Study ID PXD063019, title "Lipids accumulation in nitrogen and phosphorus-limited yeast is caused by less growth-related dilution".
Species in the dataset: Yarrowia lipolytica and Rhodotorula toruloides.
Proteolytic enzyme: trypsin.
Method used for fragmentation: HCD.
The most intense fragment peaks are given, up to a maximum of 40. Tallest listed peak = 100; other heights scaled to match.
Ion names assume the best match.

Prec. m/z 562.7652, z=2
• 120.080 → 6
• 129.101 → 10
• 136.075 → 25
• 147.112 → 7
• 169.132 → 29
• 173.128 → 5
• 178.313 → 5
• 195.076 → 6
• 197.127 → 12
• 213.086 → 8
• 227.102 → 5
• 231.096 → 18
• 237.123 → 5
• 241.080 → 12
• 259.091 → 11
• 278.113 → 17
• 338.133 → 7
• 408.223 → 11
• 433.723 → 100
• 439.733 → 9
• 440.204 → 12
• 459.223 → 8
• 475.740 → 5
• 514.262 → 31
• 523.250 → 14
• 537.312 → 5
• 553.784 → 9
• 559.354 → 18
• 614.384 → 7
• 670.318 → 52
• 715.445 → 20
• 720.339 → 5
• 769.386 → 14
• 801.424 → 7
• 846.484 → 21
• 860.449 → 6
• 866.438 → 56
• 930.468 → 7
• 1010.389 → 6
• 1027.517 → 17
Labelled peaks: 147.112 is y1, 408.223 is y3, 523.250 is y4, 670.318 is y5, 769.386 is y6, 866.438 is y7, 433.723 is y7 2+, 259.091 is b2, 129.101 is y1-H2O, 241.080 is b2-H2O, 338.133 is b3-H2O, 231.096 is a2, 169.132 is int. PV-CO, 197.127 is int. PV, 227.102 is int. EP, 459.223 is int. PVFD, 120.080 is immonium F
Hits:
#1 EEPVFDFNK - 99%
Chemical formula: C52H73N11O17 | Precursor error: -2.4 ppm | Bonds covered: 6 of 8 | Order not fixed by the main ion series: F7-N8